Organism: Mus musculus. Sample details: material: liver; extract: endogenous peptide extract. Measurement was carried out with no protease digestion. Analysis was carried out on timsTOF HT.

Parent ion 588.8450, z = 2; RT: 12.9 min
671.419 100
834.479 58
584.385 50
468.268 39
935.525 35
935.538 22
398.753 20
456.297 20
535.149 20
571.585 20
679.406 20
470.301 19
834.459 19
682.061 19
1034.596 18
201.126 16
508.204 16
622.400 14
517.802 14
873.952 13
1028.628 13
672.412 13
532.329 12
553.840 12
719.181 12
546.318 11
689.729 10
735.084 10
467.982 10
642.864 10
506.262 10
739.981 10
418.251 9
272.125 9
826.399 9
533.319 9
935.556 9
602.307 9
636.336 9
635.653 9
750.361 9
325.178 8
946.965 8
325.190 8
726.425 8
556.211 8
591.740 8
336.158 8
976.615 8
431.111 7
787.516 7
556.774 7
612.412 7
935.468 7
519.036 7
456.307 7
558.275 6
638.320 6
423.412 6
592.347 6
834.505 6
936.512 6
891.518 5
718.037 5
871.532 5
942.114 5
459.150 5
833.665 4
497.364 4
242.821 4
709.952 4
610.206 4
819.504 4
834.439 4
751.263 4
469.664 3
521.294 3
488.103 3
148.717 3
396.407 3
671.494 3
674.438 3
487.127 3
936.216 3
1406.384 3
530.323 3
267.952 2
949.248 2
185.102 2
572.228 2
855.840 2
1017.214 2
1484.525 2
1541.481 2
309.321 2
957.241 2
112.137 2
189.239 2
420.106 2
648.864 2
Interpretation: AAVTYSKPRLA
Match probability: 0.99
Modifications: none
Calculated monoisotopic mass: 1175.6663 Da
Mass error: +7.8 ppm
Cleavages seen: 6 of 10
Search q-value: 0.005
Neutral mass: 1175.675 Da
Order taken from the database: P8-A11
Interpreted peaks: b4-H2O (325.190) | y4 (456.297) | y8^2 (468.268) | b5 (506.262) | y9^2 (517.802) | y5 (584.385) | y6 (671.419) | y7 (834.479) | y8 (935.525) | y9 (1034.596)